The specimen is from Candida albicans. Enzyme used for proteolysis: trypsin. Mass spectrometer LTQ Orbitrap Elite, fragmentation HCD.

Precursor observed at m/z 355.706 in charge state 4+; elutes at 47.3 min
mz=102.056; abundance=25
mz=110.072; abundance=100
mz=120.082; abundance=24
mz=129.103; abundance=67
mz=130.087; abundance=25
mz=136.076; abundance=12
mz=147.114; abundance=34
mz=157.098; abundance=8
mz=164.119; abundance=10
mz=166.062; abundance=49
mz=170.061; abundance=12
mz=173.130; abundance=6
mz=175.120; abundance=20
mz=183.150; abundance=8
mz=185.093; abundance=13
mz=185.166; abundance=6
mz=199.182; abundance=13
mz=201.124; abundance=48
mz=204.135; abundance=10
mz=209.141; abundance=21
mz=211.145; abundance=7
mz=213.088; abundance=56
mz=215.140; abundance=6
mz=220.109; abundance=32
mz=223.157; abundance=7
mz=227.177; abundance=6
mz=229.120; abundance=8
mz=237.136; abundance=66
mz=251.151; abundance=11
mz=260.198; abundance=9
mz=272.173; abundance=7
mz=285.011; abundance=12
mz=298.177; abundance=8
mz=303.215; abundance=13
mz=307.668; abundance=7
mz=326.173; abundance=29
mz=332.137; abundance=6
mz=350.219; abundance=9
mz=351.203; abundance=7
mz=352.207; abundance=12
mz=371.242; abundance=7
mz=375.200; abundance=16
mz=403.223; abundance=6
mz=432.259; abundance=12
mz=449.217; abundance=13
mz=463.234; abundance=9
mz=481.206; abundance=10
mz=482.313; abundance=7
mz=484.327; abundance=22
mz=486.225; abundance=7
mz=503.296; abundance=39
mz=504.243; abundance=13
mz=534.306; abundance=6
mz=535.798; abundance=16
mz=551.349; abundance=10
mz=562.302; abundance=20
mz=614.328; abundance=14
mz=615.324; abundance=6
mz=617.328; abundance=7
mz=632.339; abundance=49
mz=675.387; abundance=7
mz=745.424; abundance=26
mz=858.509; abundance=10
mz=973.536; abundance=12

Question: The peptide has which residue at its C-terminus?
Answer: K, that is, lysine.

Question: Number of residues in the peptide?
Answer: 12 residues long.

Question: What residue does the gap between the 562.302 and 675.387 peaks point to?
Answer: Measured gap 113.085 versus residue mass 113.084: a match to leucine or isoleucine (L/I).

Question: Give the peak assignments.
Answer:
102.056  imm E
110.072  imm H
129.103  y1-H2O
130.087  y1-NH3
147.114  y1
185.166  a2
303.215  y2
307.668  y5-H2O²⁺
326.173  PDI internal
350.219  b3
351.203  p-H2O⁴⁺
403.223  y10³⁺
432.259  y3
449.217  VHPD internal
463.234  HPDI internal
503.296  y4
534.306  a5
535.798  y9²⁺
562.302  b5
614.328  y5-H2O
632.339  y5
675.387  b6
745.424  y6
858.509  y7
973.536  y8

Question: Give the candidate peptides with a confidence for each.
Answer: IVHPDILEAERK
Match probability: 0.99

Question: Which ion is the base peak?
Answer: Ion: imm H. m/z: 110.072. Corresponds to the immonium ion of histidine.

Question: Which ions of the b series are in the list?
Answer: b3, b5 and b6.